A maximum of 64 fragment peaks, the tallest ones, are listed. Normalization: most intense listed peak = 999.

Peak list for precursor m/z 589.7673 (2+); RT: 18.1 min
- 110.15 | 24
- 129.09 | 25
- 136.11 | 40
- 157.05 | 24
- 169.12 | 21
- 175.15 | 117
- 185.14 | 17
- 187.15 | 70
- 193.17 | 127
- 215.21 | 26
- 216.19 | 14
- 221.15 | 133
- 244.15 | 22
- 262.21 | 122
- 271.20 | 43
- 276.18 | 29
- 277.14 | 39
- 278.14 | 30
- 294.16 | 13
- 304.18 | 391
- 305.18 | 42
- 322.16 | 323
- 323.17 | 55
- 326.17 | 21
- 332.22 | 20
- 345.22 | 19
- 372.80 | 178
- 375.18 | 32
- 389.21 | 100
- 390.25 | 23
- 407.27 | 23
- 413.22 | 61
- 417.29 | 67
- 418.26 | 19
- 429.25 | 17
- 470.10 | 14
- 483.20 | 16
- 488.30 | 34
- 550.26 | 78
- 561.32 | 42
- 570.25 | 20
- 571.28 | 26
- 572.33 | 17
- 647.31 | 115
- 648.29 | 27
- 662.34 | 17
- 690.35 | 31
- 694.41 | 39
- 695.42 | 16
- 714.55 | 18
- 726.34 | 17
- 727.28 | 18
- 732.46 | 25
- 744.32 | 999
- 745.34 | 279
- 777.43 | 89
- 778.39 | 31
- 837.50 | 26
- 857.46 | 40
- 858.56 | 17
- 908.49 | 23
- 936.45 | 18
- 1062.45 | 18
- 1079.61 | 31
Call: GYTLPPHC(+47.98)SR
Confidence: 0.90
Modified residues: trioxidation on C8 | Formula: C49H75N15O17S | Protein: Creatine kinase M-type (CKM, P06732) | Location: 139-148
Peak annotations:
* 110.15 = imm(H)
* 136.11 = imm(Y)
* 175.15 = y1
* 193.17 = a2
* 221.15 = b2
* 244.15 = y2-H2O
* 262.21 = y2
* 294.16 = a3
* 304.18 = b3-H2O
* 322.16 = b3
* 372.80 = y6^2+
* 407.27 = a4
* 413.22 = y3
* 417.29 = b4-H2O
* 418.26 = b4-H2O iso1
* 550.26 = y4
* 561.32 = y9^2+
* 647.31 = y5
* 648.29 = y5 iso1
* 726.34 = y6-H2O
* 744.32 = y6
* 745.34 = y6 iso1
* 857.46 = y7
* 858.56 = y7 iso1

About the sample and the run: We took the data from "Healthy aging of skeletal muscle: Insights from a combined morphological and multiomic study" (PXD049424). Species: Homo sapiens. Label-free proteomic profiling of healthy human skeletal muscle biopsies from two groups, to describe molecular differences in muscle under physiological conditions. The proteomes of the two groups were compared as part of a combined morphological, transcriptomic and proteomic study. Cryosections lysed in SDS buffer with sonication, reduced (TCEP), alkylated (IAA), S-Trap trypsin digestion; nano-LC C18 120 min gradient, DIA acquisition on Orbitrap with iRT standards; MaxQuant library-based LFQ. Experimental condition: material: skeletal muscle biopsy; clinical group: healthy (no neuromuscular disorder); extract: whole tissue protein lysate, tryptic digest. Digestion protease: trypsin. Fragmentation by HCD; spectra measured on Orbitrap Fusion Lumos. Fragment tolerance: 0.5 m/z.